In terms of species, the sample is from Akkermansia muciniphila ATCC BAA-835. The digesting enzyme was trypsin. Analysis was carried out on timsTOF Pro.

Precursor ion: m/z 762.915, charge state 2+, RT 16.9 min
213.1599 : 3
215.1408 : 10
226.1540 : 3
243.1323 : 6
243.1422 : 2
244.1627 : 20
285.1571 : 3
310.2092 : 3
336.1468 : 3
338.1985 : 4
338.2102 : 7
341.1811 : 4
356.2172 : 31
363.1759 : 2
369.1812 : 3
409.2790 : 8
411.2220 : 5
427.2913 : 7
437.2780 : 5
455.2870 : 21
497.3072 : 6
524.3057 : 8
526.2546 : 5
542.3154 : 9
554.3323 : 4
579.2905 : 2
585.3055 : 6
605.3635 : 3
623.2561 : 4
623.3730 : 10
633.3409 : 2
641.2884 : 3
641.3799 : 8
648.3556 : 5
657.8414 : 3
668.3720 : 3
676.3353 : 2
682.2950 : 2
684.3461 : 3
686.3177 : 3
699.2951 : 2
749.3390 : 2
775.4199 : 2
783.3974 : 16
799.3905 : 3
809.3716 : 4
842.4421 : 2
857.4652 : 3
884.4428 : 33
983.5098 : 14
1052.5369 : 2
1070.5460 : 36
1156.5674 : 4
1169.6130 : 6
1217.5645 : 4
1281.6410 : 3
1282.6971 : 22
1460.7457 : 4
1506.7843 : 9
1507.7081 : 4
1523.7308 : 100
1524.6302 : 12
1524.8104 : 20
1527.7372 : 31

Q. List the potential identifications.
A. EILVSVTDNGPGVPK, probability 99%

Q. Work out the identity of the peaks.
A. 244.1627 y2; 497.3072 y5; 554.3323 y6; 668.3720 y7; 783.3974 y8; 884.4428 y9; 983.5098 y10; 1070.5460 y11; 1169.6130 y12; 585.3055 y12 2+; 1282.6971 y13; 243.1323 b2; 356.2172 b3; 455.2870 b4; 542.3154 b5; 641.3799 b6; 857.4652 b8; 226.1540 y2-H2O; 1052.5369 y11-H2O; 633.3409 y13-NH3 2+; 338.2102 b3-H2O; 437.2780 b4-H2O; 524.3057 b5-H2O; 623.3730 b6-H2O; 215.1408 a2; 427.2913 a4; 213.1599 internal LV

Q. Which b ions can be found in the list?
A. b2, b3, b4, b5, b6 and b8.